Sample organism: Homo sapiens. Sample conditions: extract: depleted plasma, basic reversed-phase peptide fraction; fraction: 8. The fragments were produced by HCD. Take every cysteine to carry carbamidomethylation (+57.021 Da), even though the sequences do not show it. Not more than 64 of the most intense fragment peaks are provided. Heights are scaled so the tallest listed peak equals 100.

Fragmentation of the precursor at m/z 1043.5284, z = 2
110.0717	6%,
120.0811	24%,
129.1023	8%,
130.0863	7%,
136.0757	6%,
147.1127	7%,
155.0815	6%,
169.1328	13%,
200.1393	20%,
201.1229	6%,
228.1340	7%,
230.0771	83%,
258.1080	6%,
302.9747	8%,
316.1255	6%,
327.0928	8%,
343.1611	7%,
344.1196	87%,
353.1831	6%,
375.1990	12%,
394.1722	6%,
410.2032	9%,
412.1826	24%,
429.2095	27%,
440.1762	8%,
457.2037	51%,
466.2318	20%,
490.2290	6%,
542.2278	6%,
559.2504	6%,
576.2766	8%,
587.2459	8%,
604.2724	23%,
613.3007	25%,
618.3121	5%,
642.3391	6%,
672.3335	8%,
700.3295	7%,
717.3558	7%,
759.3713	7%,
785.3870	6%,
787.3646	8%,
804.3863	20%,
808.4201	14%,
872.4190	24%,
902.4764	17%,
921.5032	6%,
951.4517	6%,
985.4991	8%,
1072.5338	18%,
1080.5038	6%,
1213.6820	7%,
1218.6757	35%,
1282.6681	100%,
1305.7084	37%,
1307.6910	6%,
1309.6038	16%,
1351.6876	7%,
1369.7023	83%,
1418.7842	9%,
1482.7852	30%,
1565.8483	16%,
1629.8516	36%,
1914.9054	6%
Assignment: NDNIFLSPLSISTAFAM(+15.99)TK [99%]
Chemical formula: C93H148N22O30S | Calculated monoisotopic mass: 2085.0452 Da | Mass error: -1.4 ppm | Organism: Homo sapiens | Neutral mass: 2085.042 Da | Order not shown by the fragments: N1-D2, P8-L9, T13-A14, A16-T18
Marked peaks:
120.08: Imm-F
129.10: y1-H2O
130.09: y1-NH3
147.11: y1
200.14: internal-NI-CO
201.12: internal-LS
228.13: internal-NI
230.08: b2
316.13: a3
327.09: b3-NH3
343.16: internal-DNI
344.12: b3
429.21: a4
440.18: b4-NH3
457.20: b4
466.23: y4
490.23: internal-DNIF
576.28: a5
587.25: b5-NH3
604.27: b5
613.30: y5
700.33: b6-NH3
717.36: b6
785.39: y7
787.36: b7-NH3
804.39: b7
808.42: y8-CH4SO
872.42: y8
921.50: y9-CH4SO
985.50: y9
1072.53: y10
1218.68: y12-CH4SO
1282.67: y12
1305.71: y13-CH4SO
1351.69: y13-H2O
1369.70: y13
1418.78: y14-CH4SO
1482.79: y14
1565.85: y15-CH4SO
1629.85: y15